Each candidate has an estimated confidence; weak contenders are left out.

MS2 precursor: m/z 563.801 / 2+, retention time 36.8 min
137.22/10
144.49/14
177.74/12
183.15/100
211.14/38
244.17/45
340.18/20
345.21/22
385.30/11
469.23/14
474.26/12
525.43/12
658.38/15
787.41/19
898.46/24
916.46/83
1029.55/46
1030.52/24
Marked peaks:
| m/z | ion |
|---|---|
| 244.17 | y2 +PK |
| 345.21 | y3 +T |
| 474.26 | y4 +E |
| 658.38 | y6 +AL |
| 787.41 | y7 +E |
| 916.46 | y8 +E |
| 1029.55 | y9 +L |
| 211.14 | b2 +PL |
| 340.18 | b3 +E |
| 469.23 | b4 +E |
| 898.46 | y8-H2O |
| 183.15 | a2 |
Match: PLEEALETPK
Probability: 99%
Next best: -
PTMs: none
Chemical formula: C50H83N11O18
Theoretical neutral mass: 1125.5918 Da
Share of listed intensity explained: 84%
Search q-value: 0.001
Protein: ATP-dependent 6-phosphofructokinase (pfkA, A0A4P9C8Y5)
Protein positions: 294-303
Termini: one end was not made by the enzyme
Order not shown by the fragments: A5-L6, P9-K10

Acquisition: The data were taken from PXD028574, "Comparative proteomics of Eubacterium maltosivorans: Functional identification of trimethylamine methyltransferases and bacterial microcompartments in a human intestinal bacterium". Species: Eubacterium maltosivorans. The sample: material: cells; medium: basal medium with 2.5 g/L peptone and 2.5 g/L yeast extract; time: late exponential phase. Protease: trypsin. Fragment spectra were generated by HCD and measured on Orbitrap Exploris 480.